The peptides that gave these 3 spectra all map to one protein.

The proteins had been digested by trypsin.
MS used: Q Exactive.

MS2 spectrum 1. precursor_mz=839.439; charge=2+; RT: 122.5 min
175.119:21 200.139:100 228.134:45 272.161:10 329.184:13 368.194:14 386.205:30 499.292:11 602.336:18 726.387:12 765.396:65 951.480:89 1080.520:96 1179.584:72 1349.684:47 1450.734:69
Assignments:
- y1, 175.119
- a2, 200.139
- b2, 228.134
- ITG internal, 272.161
- b3, 329.184
- b4-H2O, 368.194
- b4, 386.205
- b5, 499.292
- y5, 602.336
- y6, 765.396
- y7, 951.480
- y8, 1080.520
- y9, 1179.584
- y11, 1349.684
- y12, 1450.734
Top hit: NITGLVEWYGQNKR
Confidence: 99%

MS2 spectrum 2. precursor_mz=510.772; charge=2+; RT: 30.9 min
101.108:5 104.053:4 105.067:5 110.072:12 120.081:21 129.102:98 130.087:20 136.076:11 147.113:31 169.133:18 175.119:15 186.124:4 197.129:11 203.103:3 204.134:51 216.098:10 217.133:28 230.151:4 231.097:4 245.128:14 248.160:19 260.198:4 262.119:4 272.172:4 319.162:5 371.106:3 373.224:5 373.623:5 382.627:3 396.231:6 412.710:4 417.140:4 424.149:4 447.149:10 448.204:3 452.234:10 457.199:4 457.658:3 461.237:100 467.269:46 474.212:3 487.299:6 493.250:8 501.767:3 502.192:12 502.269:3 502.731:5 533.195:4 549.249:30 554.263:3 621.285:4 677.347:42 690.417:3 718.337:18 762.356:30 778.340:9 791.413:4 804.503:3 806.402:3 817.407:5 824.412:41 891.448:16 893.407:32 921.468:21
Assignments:
- immonium K, 101.108
- immonium F, 120.081
- y1-H2O, 129.102
- y1-NH3, 130.087
- y1, 147.113
- a2, 169.133
- y2-H2O, 186.124
- b2, 197.129
- TE-CO internal, 203.103
- y2, 204.134
- PF-CO internal, 217.133
- KT internal, 230.151
- TE internal, 231.097
- PF internal, 245.128
- y3, 319.162
- PFK internal, 373.224
- y7²⁺, 412.710
- y4, 448.204
- y8-H2O²⁺, 452.234
- y8²⁺, 461.237
- precursor-H2O²⁺, 501.767
- precursor-H2O²⁺ 13C, 502.269
- y5, 549.249
- y6, 677.347
- PFKTED internal, 718.337
- y7-H2O, 806.402
- b7, 817.407
- y7, 824.412
- y8, 921.468
Top hit: VPFKTEDGK
Confidence: 99%

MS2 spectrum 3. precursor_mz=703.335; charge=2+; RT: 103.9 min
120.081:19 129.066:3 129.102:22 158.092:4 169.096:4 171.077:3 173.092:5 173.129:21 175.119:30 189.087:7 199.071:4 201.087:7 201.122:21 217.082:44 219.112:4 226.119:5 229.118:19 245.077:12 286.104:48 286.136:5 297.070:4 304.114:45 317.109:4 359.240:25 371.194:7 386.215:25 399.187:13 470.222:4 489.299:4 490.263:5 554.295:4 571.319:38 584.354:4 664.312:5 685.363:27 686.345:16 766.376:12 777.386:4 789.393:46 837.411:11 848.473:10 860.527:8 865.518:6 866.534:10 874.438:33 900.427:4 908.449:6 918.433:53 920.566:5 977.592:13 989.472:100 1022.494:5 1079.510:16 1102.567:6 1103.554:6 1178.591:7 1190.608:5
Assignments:
- y1-NH3, 158.092
- AE-CO internal, 173.092
- SI-CO internal, 173.129
- y1, 175.119
- a2, 189.087
- b2-H2O, 199.071
- AE internal, 201.087
- SI internal, 201.122
- b2, 217.082
- b3-H2O, 286.104
- b3, 304.114
- y3, 359.240
- b4-H2O, 399.187
- b5-H2O, 470.222
- y5-NH3, 554.295
- y5, 571.319
- y7, 789.393
- y8-H2O, 900.427
- y8, 918.433
- y9, 989.472
Top hit: TDSIAESMPDALR
Confidence: 99%

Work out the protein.
Sucrose synthase (SHCRBa_119_B13_R_140, A0A059Q181, Saccharum hybrid).

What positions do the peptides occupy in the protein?
TDSIAESMPDALR (10-22), VPFKTEDGK (372-380), NITGLVEWYGQNKR (576-589).

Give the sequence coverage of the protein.
36 of 837 residues (4%).